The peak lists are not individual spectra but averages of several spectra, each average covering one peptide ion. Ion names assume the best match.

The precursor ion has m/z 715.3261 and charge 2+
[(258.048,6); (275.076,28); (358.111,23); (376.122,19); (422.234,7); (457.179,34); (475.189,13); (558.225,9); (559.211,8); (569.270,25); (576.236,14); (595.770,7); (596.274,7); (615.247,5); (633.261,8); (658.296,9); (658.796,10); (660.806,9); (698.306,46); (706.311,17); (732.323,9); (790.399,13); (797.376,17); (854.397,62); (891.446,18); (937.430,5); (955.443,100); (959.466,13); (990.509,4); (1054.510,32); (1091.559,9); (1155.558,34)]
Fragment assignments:
258.05 b2-NH3+
275.08 b2+
358.11 b3-H2O+
376.12 b3+
422.23 y3+
457.18 b4-H2O+
475.19 b4+
558.23 b5-H2O+
559.21 b5-NH3+
569.27 y4+
576.24 b5+
615.25 b6-H2O+
633.26 b6+
658.30 y11++
658.80 y11++ isotope
698.31 y5+
706.31 parent-H2O++
732.32 b7+
790.40 y7-CH4SO+
797.38 y6+
854.40 y7+
891.45 y8-CH4SO+
937.43 y8-H2O+
955.44 y8+
990.51 y9-CH4SO+
1054.51 y9+
1091.56 y10-CH4SO+
1155.56 y10+
Peptide matches:
#1 NC[+57.0215]TVTGVEM[+15.9949]FQK (99%)
Mods: carbamidomethylation on C2 and oxidation on M9
Chemical formula: C59H96N16O21S2
Theoretical neutral mass: 1428.6377 Da
Explained intensity: 94%
Backbone bonds with an ion: 9 of 11
Residues the ladder does not order: F10-K12

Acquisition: Sample origin: Zea mays. Fragmentation = CID.